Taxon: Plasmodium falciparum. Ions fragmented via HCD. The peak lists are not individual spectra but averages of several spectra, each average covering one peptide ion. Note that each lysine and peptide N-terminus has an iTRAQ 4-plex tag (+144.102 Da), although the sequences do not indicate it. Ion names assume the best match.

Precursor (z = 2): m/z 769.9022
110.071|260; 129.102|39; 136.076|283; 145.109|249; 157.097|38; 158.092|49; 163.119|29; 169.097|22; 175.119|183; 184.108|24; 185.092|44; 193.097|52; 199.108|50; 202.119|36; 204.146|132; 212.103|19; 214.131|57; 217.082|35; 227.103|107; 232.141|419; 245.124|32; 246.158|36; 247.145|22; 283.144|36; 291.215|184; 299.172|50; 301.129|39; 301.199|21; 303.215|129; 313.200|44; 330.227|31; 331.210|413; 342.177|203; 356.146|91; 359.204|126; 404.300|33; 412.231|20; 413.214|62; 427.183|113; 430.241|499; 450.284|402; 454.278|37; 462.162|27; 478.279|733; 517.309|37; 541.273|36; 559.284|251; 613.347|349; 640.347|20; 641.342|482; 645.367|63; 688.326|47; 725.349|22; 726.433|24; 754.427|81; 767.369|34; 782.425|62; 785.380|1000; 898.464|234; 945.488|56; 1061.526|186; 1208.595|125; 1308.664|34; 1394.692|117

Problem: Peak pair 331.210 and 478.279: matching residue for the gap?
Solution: The step is 147.069; phenylalanine (F) has residue mass 147.068 and matches it.

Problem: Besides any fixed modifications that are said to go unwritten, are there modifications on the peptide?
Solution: No modification to report.

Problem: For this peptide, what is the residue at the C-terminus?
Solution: R = arginine.

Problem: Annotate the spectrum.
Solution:
y1: 175.119
y3: 359.204
y4: 430.241
y5: 559.284
y6: 688.326
y7: 785.380
y8: 898.464
y9: 1061.526
y10: 1208.595
b1: 232.141
b2: 331.210
b3: 478.279
b4: 641.342
b5: 754.427
y1-NH3: 158.092
y2-NH3: 245.124
y3-NH3: 342.177
y4-H2O: 412.231
y4-NH3: 413.214
y5-H2O: 541.273
y7-H2O: 767.369
b2-H2O: 313.200
a1: 204.146
a2: 303.215
a3: 450.284
a4: 613.347
a5: 726.433
internal-PS-CO: 157.097
internal-AP: 169.097
internal-PS: 185.092
internal-PE-CO: 199.108
internal-PE: 227.103
internal-VF: 247.145
internal-PEE: 356.146
internal-PEEA: 427.183
imm. Y: 136.076
whole tag: 145.109

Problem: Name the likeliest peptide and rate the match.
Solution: SVFYIPEEAPSR
Confidence: almost certain, 99%

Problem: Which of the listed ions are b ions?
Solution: b1, b2, b3, b4 and b5.

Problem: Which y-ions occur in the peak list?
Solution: y1, y3, y4, y5, y6, y7, y8, y9 and y10.